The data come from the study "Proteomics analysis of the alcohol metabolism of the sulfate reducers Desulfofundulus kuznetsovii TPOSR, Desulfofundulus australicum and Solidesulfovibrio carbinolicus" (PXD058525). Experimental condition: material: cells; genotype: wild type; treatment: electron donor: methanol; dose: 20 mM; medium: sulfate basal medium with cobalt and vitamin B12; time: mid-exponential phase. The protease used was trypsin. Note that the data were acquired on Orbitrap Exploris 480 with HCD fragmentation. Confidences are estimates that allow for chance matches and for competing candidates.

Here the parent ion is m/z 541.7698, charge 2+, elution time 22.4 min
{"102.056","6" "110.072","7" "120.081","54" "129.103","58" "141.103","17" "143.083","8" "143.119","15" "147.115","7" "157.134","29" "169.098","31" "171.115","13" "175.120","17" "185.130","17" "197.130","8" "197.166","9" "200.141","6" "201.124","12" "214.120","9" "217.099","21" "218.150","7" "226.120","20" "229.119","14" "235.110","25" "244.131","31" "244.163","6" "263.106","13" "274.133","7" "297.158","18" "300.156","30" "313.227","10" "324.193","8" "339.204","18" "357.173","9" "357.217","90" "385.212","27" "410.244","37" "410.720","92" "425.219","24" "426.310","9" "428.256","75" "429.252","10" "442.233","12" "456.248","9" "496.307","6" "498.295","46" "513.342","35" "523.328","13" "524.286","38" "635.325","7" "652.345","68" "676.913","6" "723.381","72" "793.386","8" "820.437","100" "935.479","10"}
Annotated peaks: 175.120 is y1 +R, 425.219 is y3 +SY, 524.286 is y4 +V, 652.345 is y5 +Q, 723.381 is y6 +A, 820.437 is y7 +P, 410.720 is y7(2+), 263.106 is b2 +FD, 635.325 is y5-NH3, 235.110 is a2, 297.158 is internal PAQ, 120.081 is imm. F
Best candidate: FDPAQVSYR 0.99
PTMs: none
Elemental formula: C49H71N13O15
Error: +5.3 ppm
Matched intensity: 39%
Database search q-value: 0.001
Protein match: Multifunctional fusion protein (msrB, A0A4P6I3A7)
Location: 105-113
Order not fixed by the main ion series: F1-D2, S7-Y8